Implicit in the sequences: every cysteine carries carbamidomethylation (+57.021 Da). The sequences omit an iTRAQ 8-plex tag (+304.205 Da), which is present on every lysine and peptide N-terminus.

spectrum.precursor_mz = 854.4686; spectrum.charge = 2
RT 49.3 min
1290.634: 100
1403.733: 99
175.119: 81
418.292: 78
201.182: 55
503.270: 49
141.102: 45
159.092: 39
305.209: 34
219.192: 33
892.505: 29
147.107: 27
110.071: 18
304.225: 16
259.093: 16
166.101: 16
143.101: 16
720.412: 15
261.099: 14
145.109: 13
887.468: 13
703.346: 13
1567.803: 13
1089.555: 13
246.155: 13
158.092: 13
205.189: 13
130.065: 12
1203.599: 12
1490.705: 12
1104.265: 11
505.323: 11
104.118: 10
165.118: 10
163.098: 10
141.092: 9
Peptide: LSNTTAIAEAWAR - 99%
Modified residues: only the fixed ones
Elemental formula: C68[13C]7H122N21[15N]O23
Calculated monoisotopic mass: 1706.9258 Da
Matched intensity: 52%
Bonds covered: 10 of 12
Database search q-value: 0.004
Measured neutral mass: 1706.923 Da
Cleavage: one end was not made by the enzyme
Explained peaks:
| m/z | ion |
|---|---|
| 158.092 | y1-17 |
| 159.092 | immonium W |
| 175.119 | y1 |
| 246.155 | y2 |
| 305.209 | tag ion |
| 418.292 | b1 |
| 503.270 | y4 |
| 505.323 | b2 |
| 703.346 | y6 |
| 720.412 | b4 |
| 887.468 | y8 |
| 892.505 | b6 |
| 1089.555 | y10 |
| 1203.599 | y11 |
| 1290.634 | y12 |

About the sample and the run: The proteins had been digested by trypsin. The mass spectrometer was Q Exactive.